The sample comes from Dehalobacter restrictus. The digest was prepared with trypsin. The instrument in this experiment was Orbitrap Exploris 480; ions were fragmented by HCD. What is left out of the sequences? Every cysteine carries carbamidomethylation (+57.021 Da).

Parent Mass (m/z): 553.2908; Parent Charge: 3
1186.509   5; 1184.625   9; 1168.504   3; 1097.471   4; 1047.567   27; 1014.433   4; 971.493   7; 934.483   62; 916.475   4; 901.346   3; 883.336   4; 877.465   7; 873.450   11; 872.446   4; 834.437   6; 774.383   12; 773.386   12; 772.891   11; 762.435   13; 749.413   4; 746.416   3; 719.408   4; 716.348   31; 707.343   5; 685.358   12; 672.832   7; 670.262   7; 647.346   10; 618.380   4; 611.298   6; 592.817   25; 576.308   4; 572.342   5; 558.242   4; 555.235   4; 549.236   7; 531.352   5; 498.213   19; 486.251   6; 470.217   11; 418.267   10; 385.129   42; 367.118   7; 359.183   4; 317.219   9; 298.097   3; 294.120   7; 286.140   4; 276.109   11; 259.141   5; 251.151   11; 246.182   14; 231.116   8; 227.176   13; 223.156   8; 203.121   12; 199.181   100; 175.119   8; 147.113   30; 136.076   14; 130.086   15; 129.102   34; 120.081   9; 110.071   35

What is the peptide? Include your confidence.
LISCHLGN(+0.98)GSSLTAVK
Match confidence: 0.99

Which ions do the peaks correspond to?
199.181 (a2), 934.483 (y10), 385.129 (int SCH), 110.071 (imm. H), 129.102 (y1-18), 716.348 (y14^2+), 147.113 (y1), 1047.567 (y11), 592.817 (y12^2+), 498.213 (int ISCH), 130.086 (y1-17), 246.182 (y2), 762.435 (y8), 227.176 (b2), 773.386 (y15^2+ 13C), 772.891 (y15^2+), 251.151 (int HL), 418.267 (y4), 317.219 (y3), 1184.625 (y12), 223.156 (int HL-28), 672.832 (y13^2+), 367.118 (int SCH-18), 877.465 (y9), 611.298 (b5), 707.343 (y14-18^2+), 531.352 (y5), 618.380 (y6), 286.140 (int LGN(+0.98)), 916.475 (y10-18), 298.097 (int CH)